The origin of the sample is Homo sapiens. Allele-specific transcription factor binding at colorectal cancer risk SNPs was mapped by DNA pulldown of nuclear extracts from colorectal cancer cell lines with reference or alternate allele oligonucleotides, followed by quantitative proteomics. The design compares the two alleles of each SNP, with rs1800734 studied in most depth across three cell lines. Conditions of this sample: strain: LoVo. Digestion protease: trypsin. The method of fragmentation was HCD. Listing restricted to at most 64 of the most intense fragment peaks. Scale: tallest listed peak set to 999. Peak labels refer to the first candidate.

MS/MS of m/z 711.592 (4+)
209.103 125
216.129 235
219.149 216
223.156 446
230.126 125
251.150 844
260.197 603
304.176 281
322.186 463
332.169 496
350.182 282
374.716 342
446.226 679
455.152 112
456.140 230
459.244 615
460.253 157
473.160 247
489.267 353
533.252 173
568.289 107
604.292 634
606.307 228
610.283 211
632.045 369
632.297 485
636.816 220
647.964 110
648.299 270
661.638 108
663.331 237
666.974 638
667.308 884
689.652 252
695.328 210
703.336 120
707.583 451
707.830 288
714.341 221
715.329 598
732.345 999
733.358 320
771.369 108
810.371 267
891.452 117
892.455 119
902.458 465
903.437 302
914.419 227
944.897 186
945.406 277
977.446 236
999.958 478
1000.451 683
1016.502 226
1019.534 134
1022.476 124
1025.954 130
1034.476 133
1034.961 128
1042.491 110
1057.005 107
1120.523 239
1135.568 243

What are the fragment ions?
260.197,y2 +IK
489.267,y4 +ND
604.292,y5 +D
732.345,y6 +Q
902.458,y8 +GL
1016.502,y9 +N
1034.476,y18^2
251.150,b2 +HL
322.186,b3 +A
459.244,b4 +H
230.126,b4^2
606.307,b5 +F
663.331,b6 +G
332.169,b6^2
891.452,b8 +ID
446.226,b8^2
1022.476,b9 +M
1135.568,b10 +L
568.289,b10^2
636.816,b11^2 +H
533.252,b14^3 +MHG
914.419,b16^2 +TE
647.964,b17^3 +N
999.958,b18^2 +G
666.974,b18^3
1120.523,b20^2 +LQ
714.341,y6-H2O
715.329,y6-NH3
1025.954,y18-NH3^2
304.176,b3-H2O
223.156,a2
209.103,internal AH
473.160,internal QDND
667.308,b18^3 13C
892.455,b8 13C
1000.451,b18^2 13C

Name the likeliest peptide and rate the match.
HLAHFGIDMLHMHGTENGLQDNDIK - 99%

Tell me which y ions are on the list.
y2, y4, y5, y6, y8, y9 and y18.

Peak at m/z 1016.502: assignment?
m/z 1016.502: y9, the last 9 residues (NGLQDNDIK), charge 1+.

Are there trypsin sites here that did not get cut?
No.

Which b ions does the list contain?
b2, b3, b4, b5, b6, b8, b9, b10, b11, b14, b16, b17, b18 and b20.